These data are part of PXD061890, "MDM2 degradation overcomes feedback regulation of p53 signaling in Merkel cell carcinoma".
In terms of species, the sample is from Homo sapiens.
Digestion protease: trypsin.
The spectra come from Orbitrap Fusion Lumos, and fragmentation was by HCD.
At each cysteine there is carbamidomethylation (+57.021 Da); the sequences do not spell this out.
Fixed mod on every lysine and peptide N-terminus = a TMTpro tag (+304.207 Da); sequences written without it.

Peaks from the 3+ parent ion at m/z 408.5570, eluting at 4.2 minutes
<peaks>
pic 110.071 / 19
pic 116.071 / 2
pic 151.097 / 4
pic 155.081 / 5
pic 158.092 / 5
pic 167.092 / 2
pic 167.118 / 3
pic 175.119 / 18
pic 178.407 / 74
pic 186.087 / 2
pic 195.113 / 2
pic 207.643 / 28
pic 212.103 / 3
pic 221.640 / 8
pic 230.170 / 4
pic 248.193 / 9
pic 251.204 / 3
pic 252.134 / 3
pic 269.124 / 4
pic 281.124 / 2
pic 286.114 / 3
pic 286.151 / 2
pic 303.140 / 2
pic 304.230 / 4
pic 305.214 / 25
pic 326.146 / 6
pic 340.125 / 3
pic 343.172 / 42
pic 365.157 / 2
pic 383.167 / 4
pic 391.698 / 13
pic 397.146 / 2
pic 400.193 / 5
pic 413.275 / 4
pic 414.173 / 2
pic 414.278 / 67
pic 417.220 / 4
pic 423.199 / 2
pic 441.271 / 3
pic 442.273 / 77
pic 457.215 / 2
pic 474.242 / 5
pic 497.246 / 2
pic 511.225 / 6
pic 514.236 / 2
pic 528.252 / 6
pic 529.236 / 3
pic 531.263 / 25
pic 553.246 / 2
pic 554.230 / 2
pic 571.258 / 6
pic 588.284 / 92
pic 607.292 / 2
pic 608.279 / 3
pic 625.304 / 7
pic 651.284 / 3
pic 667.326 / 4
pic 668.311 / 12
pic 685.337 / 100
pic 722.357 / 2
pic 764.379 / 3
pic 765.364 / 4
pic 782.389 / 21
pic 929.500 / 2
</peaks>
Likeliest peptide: HPPGGGGGQR (firm, 99%)
Error: +0.0 ppm
Backbone bonds with an ion: 7 of 9
From protein: RNA-binding protein 15 (RBM15, Q96T37)
Position in protein: 282-291
Residues the ladder does not order: G7-Q9
Peak annotations: 110.071 = imm. H, 155.081 = internal PG, 158.092 = y1-NH3, 167.118 = internal PP-CO, 175.119 = y1, 186.087 = internal GQ, 195.113 = internal PP, 212.103 = internal PGG, 221.640 = b1^2+, 252.134 = internal PPG, 269.124 = internal PGGG, 286.151 = y2-NH3, 305.214 = cleaved tag, 326.146 = internal PGGGG, 343.172 = y8^2+, 383.167 = internal PGGGGG, 391.698 = y9^2+, 400.193 = y4-NH3, 414.278 = a1, 417.220 = y4, 423.199 = internal PPGGGG, 442.273 = b1, 457.215 = y5-NH3, 474.242 = y5, 514.236 = y6-NH3, 531.263 = y6, 571.258 = y7-NH3, 588.284 = y7, 668.311 = y8-NH3, 685.337 = y8, 765.364 = y9-NH3, 782.389 = y9